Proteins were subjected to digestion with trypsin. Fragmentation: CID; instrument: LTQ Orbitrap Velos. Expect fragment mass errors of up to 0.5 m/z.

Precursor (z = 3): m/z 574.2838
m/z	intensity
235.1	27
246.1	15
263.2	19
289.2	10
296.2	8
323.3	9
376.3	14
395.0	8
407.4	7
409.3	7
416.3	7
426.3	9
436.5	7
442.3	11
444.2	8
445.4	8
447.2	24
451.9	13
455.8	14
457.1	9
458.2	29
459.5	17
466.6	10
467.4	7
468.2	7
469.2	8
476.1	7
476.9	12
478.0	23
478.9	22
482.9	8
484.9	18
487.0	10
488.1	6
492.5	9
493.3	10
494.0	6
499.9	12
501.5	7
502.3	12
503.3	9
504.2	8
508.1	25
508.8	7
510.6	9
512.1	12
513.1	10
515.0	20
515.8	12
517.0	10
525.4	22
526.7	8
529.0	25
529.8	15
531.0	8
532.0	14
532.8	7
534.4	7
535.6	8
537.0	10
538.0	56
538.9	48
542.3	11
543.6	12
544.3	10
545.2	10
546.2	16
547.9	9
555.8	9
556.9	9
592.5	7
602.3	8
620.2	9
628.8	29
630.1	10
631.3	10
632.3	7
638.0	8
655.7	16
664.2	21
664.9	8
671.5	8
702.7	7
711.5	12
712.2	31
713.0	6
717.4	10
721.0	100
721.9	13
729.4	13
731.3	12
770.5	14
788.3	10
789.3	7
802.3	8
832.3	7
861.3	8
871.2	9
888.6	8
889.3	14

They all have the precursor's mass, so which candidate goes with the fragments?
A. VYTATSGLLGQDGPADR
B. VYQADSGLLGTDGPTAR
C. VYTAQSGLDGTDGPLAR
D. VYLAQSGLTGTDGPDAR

Answer D: VYLAQSGLTGTDGPDAR. b and y ions matched in the spectrum: 4 for A, 9 for B, 7 for C and 16 for D.

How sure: 0.99
Marked peaks:
- a2, 235.1
- y2, 246.1
- b3, 376.3
- b4, 447.2
- y4, 458.2
- y13 2+, 638.0
- y15-H2O 2+, 721.0
- y7, 731.3
- y8, 788.3
- b8, 832.3
- y9, 889.3